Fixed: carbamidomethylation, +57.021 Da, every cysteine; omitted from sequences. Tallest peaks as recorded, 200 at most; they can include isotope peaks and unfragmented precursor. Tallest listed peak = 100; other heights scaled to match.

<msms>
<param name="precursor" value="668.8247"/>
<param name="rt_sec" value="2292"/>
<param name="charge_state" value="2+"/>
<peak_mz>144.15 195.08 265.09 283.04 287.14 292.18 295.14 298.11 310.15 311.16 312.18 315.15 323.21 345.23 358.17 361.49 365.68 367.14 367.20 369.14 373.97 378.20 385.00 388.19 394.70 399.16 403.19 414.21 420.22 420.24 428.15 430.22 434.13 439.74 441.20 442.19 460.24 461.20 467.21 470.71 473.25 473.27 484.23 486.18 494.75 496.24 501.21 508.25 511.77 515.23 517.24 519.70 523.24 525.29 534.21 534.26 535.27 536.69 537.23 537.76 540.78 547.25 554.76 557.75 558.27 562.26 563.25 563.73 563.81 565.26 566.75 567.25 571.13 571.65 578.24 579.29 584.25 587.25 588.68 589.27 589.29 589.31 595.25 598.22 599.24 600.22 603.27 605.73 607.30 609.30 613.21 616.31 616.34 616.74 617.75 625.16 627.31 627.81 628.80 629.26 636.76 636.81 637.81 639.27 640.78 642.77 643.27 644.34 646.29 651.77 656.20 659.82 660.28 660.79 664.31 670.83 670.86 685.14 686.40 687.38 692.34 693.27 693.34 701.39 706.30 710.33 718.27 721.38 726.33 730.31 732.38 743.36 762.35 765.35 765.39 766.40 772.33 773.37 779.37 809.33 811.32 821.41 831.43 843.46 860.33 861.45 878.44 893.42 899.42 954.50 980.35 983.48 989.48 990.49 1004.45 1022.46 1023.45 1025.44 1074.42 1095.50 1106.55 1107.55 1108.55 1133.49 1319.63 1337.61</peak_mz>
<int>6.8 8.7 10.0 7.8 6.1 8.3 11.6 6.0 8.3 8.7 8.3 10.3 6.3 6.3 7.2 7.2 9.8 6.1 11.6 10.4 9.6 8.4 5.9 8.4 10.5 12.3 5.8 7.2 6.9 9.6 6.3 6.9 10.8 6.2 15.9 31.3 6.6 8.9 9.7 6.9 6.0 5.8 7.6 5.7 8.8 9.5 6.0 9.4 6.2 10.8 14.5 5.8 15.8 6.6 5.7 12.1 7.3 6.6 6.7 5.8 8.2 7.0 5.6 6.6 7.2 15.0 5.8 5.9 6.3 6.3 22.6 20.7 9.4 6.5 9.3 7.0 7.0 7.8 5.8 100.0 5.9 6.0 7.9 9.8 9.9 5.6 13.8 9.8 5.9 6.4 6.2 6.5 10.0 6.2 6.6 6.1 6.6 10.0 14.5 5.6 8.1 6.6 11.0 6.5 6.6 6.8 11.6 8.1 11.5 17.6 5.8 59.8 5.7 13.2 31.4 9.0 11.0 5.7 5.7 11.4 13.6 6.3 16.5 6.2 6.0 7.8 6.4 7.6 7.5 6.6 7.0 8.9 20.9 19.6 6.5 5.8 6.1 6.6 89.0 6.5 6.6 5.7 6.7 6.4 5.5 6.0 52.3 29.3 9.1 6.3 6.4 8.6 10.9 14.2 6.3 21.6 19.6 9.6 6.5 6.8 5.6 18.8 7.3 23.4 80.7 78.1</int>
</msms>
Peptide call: QTTQVSTGNWSK
Match confidence: 99%
Chemical formula: C56H89N17O21
Monoisotopic mass: 1335.6419 Da
Precursor mass error: -5.3 ppm
Backbone bonds with an ion: 6 of 11
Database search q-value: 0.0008
Peak assignments: y3-NH3 (403.19); y3 (420.22); b4-H2O (441.20); b4-NH3 (442.19); y9-H2O++ (494.75); y4-NH3 (517.24); y4 (534.26); y4 isotope (535.27); b6-H2O (627.31); precursor-H2O++ (659.82); y6 (692.34); y7-NH3 (762.35); y7 (779.37); y8 (878.44); b9-H2O (899.42); y9-NH3 (989.48); y10 (1107.55); y10 isotope (1108.55)

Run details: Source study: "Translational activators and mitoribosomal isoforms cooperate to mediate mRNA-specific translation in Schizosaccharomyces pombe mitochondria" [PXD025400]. Source organism: Schizosaccharomyces pombe 927. Recorded for this sample: material: mitochondria; extract: anti-cMyc immunoprecipitate. Protein digestion was performed with trypsin. The experiment used timsTOF Pro as its mass spectrometer.